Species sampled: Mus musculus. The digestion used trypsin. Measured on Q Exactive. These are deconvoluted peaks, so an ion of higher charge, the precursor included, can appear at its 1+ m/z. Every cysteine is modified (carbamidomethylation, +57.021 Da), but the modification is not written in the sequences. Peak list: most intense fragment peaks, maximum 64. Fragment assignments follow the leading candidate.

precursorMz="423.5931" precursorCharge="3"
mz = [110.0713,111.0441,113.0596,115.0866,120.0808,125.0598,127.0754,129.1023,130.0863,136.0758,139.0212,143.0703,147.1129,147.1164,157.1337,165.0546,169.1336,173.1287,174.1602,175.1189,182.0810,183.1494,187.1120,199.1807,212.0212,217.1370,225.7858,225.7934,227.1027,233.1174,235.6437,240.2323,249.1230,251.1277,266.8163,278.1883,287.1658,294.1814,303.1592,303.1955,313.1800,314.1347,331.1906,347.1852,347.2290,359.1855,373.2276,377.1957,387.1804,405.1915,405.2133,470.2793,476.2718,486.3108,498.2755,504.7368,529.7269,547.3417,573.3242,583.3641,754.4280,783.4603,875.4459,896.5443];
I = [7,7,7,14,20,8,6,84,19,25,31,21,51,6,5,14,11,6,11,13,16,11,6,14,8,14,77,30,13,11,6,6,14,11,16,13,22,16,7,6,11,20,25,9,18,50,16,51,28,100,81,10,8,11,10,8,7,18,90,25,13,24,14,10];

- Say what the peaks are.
  y5 = 573.32 | y1-18 = 129.10 | y1 = 147.11 | b5 = 583.36 | y7 = 783.46 | y5(2+) = 287.17 | PES internal = 314.13 | y1-17 = 130.09 | y3 = 347.23 | b3 = 373.23 | a2 = 217.14 | b4 = 486.31 | y8 = 896.54 | MKLP internal = 470.28 | y4 = 476.27

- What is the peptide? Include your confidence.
  IMKLPLPESLK
Confidence: 0.99

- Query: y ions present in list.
  y1, y3, y4, y5, y7 and y8.

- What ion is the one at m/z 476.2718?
  That's y4 at m/z 476.2718, in other words the last 4 residues (ESLK), charge 1+.